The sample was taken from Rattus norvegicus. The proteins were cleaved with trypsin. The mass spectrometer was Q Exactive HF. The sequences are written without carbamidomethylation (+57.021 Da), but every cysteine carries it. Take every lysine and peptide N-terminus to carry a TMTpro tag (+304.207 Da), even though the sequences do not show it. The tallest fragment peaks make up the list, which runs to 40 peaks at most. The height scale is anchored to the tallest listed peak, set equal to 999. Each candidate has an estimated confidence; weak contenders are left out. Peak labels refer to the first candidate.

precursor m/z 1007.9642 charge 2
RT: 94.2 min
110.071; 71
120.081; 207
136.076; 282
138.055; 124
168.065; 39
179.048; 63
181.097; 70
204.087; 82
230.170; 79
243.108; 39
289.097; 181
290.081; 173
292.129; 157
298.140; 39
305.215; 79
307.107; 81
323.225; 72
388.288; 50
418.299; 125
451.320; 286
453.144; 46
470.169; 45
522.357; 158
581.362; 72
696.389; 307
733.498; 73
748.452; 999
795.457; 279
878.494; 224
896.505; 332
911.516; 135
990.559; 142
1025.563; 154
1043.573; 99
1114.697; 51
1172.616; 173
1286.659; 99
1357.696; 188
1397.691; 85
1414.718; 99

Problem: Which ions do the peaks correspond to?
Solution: 120.081 imm. F, 136.076 imm. Y, 179.048 y1, 243.108 int. NAG, 289.097 y2-H2O, 290.081 y2-NH3, 292.129 int. YQ, 305.215 intact tag, 307.107 y2, 418.299 b1, 453.144 y3-NH3, 470.169 y3, 581.362 b2, 696.389 b3, 795.457 b4, 878.494 b5-H2O, 896.505 b5, 1025.563 b6-H2O, 1043.573 b6, 1172.616 b7, 1286.659 b8, 1357.696 b9, 1397.691 b10-NH3, 1414.718 b10

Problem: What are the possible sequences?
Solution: LYDVTFENAGMYQC
Posterior probability: 99%

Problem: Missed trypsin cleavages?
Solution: No, none.

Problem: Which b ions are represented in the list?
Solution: b1, b2, b3, b4, b5, b6, b7, b8, b9 and b10.

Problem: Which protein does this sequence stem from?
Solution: Contactin-1 (Cntn1, Q63198), residues 378 to 391.

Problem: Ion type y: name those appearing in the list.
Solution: y1, y2 and y3.